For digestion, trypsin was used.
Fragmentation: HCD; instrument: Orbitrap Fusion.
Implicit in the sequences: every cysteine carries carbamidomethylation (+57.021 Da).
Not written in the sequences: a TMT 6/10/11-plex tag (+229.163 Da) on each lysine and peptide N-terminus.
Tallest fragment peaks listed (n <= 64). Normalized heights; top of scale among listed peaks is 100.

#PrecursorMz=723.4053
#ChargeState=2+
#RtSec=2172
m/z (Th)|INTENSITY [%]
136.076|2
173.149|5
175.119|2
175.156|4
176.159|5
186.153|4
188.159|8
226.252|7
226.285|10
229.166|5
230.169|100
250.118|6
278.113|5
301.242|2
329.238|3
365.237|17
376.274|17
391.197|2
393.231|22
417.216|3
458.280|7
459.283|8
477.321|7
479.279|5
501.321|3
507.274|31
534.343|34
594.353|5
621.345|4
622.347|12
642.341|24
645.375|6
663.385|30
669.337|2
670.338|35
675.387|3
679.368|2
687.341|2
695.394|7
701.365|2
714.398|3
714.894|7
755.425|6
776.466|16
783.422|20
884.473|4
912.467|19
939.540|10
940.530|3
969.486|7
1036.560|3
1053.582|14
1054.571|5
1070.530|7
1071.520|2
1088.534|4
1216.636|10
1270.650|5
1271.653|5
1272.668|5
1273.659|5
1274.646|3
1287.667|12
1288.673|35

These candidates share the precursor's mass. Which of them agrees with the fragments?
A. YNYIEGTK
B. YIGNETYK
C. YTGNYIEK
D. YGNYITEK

Choice A, YNYIEGTK.

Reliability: 99%
Fragment assignments: 136.076 imm. Y, 230.169 tag ion, 250.118 internal NY-28, 278.113 internal NY, 365.237 a1, 376.274 y1, 391.197 internal NYI, 393.231 b1, 477.321 y2, 479.279 a2, 507.274 b2, 534.343 y3, 642.341 a3, 645.375 y4-18, 663.385 y4, 670.338 b3, 714.398 p-18^2, 714.894 p-17^2, 755.425 a4, 776.466 y5, 783.422 b4, 884.473 a5, 912.467 b5, 939.540 y6, 969.486 b6, 1036.560 y7-17, 1053.582 y7, 1070.530 b7